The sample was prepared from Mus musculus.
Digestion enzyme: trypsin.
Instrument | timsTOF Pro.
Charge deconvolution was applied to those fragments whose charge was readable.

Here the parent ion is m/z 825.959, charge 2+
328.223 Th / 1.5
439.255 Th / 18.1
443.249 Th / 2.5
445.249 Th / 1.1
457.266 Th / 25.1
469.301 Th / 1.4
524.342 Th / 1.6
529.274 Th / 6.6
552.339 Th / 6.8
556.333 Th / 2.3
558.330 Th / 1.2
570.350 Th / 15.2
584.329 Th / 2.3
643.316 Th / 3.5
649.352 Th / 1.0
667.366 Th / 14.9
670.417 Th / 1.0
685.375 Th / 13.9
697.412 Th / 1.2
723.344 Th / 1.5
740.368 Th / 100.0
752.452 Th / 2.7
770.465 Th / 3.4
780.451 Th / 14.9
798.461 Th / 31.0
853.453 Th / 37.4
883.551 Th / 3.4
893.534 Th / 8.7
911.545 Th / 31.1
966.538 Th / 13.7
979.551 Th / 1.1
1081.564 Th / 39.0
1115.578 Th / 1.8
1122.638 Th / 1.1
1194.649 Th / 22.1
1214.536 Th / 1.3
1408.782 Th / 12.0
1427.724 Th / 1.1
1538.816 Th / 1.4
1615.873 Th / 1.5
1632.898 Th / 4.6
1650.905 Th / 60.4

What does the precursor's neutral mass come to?
Take the m/z, subtract 1.00728, multiply what remains by 2, and you get 1649.903 Da.

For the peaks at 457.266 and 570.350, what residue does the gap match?
The gap is 113.084, which matches leucine or isoleucine (L/I), residue mass 113.084.

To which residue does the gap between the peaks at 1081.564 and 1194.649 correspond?
The separation is 113.085, consistent with leucine or isoleucine (L/I) at residue mass 113.084.

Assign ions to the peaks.
328.223	internal LK[hydroxyisobutyryl]
439.255	b3-H2O
443.249	internal K[hydroxyisobutyryl]ID
457.266	b3
529.274	y4
552.339	b4-H2O
556.333	internal LK[hydroxyisobutyryl]ID
570.350	b4
643.316	y5
667.366	b5-H2O
685.375	b5
723.344	y6-NH3
740.368	y6
770.465	a6
780.451	b6-H2O
798.461	b6
853.453	y7
883.551	a7
893.534	b7-H2O
911.545	b7
966.538	y8
1081.564	y9
1122.638	b9
1194.649	y10
1408.782	y11
1650.905	parent

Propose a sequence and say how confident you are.
ELK[hydroxyisobutyryl]IDIIPNPQER - 90%

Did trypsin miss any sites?
The peptide contains none.

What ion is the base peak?
The ion y6 gives the peak at m/z 740.368; it corresponds to the last 6 residues (PNPQER), charge 1+.

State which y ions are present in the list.
y4, y5, y6, y7, y8, y9, y10 and y11.

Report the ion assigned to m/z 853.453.
Ion: y7. m/z: 853.453. Corresponds to the last 7 residues (IPNPQER), charge 1+.